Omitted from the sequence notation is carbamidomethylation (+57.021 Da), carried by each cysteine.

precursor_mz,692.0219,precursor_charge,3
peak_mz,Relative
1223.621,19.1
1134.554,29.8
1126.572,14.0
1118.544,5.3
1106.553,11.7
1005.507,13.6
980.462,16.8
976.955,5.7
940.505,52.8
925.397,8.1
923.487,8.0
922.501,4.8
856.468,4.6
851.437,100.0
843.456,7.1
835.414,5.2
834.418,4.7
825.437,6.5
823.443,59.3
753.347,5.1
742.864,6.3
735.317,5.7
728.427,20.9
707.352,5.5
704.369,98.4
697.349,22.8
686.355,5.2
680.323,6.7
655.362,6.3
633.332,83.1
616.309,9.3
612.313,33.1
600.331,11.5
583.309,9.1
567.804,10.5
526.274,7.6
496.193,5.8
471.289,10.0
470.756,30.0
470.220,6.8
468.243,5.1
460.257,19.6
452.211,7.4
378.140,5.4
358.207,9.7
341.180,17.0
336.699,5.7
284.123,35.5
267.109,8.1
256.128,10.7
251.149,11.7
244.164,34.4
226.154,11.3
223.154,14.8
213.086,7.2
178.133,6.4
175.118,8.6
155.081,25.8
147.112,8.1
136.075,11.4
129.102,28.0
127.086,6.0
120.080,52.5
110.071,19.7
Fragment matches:
147.112  y1
244.164  y2
358.207  y3
471.289  y4
600.331  y5
728.427  y6
843.456  y7
940.505  y8
470.756  y8++
1126.572  y10
1223.621  y11
612.313  y11++
633.332  b5
704.369  b6
851.437  b7
1005.507  b9
1134.554  b10
616.309  b11++
129.102  y1-H2O
226.154  y2-H2O
341.180  y3-NH3
583.309  y5-NH3
825.437  y7-H2O
922.501  y8-H2O
923.487  y8-NH3
526.274  y9-H2O++
127.086  b2-NH3++
834.418  b7-NH3
823.443  a7
1106.553  a10
155.081  internal-PG
213.086  internal-PD
284.123  internal-PGE
470.220  internal-EPDK
697.349  internal-PDKELN
120.080  Imm-F
ID: RITFDAFPGEPDKELNPK (confident, 99%)
Modified residues: none; Elemental formula: C94H144N24O29; Share of listed intensity explained: 79%; Neutral mass: 2073.044 Da; Order not fixed by the main ion series: R1-D5

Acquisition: Species sampled: Homo sapiens. The method of fragmentation was HCD.